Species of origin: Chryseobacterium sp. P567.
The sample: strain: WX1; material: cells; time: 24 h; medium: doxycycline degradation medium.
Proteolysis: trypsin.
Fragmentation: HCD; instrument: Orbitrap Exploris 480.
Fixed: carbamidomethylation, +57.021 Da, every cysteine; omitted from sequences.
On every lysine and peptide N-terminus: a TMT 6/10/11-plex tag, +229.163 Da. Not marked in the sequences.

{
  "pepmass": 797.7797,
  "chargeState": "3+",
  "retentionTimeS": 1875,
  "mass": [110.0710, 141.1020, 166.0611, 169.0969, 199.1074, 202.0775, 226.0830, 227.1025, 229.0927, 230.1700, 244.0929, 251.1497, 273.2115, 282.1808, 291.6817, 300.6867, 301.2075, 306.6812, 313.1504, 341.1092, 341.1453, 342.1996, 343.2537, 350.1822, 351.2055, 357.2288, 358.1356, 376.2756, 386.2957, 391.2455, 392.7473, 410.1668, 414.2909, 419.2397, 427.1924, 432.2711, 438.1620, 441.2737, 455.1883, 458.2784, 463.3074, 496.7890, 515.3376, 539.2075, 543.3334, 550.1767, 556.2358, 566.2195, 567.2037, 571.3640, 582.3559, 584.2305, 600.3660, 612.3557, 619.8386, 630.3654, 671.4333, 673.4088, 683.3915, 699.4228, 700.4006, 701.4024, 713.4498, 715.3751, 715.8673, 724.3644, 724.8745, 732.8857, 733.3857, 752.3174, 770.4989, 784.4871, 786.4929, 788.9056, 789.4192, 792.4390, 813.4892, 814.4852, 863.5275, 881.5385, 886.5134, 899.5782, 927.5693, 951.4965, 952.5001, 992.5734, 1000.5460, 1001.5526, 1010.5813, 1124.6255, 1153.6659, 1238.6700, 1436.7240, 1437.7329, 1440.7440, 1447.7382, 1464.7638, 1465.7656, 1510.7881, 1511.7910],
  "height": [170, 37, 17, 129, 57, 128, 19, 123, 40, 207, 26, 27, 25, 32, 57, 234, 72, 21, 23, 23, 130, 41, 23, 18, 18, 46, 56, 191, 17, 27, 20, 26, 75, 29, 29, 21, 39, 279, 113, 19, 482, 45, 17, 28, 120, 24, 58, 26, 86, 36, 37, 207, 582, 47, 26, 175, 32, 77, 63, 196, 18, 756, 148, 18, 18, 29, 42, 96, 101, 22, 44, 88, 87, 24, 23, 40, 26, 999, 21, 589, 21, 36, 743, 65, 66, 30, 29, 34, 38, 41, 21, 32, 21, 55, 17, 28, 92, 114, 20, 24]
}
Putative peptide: no reliable match